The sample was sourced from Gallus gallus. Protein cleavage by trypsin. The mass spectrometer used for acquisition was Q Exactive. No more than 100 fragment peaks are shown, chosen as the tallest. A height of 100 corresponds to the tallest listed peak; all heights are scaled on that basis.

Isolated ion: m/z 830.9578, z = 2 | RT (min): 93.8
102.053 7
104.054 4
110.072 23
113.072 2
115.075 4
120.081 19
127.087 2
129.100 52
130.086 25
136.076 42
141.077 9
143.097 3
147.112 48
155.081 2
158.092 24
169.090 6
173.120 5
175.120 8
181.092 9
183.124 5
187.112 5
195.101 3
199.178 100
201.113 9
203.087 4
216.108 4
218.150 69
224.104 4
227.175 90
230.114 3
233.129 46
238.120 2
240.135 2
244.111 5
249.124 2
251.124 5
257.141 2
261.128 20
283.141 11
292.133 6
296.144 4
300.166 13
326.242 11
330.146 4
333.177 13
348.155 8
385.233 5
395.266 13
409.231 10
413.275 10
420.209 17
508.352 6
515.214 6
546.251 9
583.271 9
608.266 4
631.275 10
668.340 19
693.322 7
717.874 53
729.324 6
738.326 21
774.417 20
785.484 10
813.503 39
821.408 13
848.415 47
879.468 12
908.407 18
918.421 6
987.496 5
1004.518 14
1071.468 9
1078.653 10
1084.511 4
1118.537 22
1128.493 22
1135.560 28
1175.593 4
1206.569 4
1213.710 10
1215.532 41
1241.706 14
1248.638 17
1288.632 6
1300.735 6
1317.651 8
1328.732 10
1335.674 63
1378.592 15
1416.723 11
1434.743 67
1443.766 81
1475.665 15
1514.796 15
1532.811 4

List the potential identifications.
LIVSLMRPPAYSDAK (confident)

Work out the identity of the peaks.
[(104.05, "imm(M)"), (130.09, "y1-NH3"), (136.08, "imm(Y)"), (147.11, "y1"), (199.18, "a2"), (218.15, "y2"), (227.18, "b2"), (326.24, "b3"), (333.18, "y3"), (395.27, "b4-H2O"), (413.28, "b4"), (420.21, "y4"), (508.35, "b5-H2O"), (583.27, "y5"), (631.28, "PPAYSD internal"), (668.34, "y12^2"), (717.87, "y13^2"), (774.42, "y14^2"), (813.50, "b7"), (848.42, "y8"), (987.50, "y9-NH3"), (1004.52, "y9"), (1078.65, "b10"), (1118.54, "y10-NH3"), (1135.56, "y10"), (1213.71, "a11"), (1241.71, "b11"), (1248.64, "y11"), (1317.65, "y12-H2O"), (1328.73, "b12"), (1335.67, "y12"), (1416.72, "y13-H2O"), (1434.74, "y13"), (1443.77, "b13"), (1514.80, "b14")]
Probable co-eluting peptide: NAPYSGYSGAFHC(+45.99)LK [z=2] - b3 283.14, y4 546.25, y5 693.32, y8 908.41, y9 1071.47, y10 1128.49, y11 1215.53, y12 1378.59